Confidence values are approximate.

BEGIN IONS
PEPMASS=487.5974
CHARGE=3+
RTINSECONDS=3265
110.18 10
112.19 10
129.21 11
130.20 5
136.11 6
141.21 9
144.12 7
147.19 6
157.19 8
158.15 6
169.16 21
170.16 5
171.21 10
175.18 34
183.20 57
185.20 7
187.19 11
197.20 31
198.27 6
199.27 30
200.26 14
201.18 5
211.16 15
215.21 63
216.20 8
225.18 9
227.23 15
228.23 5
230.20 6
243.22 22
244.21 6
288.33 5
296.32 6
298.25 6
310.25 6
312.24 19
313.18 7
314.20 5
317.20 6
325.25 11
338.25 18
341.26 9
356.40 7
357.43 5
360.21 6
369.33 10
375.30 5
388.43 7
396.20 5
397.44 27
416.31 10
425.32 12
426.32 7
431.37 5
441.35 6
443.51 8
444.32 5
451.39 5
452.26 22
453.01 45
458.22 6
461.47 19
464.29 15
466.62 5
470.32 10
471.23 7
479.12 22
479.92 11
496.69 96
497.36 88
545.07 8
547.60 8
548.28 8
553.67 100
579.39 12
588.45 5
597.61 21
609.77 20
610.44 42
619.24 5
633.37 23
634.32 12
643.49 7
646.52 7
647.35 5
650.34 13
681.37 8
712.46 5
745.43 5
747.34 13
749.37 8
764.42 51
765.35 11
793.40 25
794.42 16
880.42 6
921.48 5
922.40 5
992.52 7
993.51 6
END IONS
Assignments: y(1) at 175.18, y(2) at 312.24, y(3) at 425.32, y(5) at 633.37, y(6) at 793.40, y(6)^2+ at 397.44, y(7) at 921.48, y(7)^2+ at 461.47, y(8) at 992.52, y(8)^2+ at 496.69, y(9)^2+ at 553.67, y(10)^2+ at 609.77, b(2) at 243.22, b(3) at 356.40, b(2)-18 at 225.18, b(3)-18 at 338.25, b(4)-18 at 451.39, a(2) at 215.21, imm H at 110.18, y(5) M+1 at 634.32, y(6) M+1 at 794.42
First choice: ELLLAQC[+57.0215]HALHR
Posterior probability: 99%
Modified residues: carbamidomethylation on C7
Formula: C63H105N21O17S
Mass error: -1.0 ppm
Cleavages seen: 9 of 11
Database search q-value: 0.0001

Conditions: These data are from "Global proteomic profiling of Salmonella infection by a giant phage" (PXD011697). Recorded for this sample: organism: Salmonella enterica serovar Typhimurium; material: cells; medium: M9CA medium with glucose. Digestion was done with trypsin. The mass spectrometer used for acquisition was Orbitrap Fusion Lumos. The fragment scans are low resolution (about ±0.5 m/z).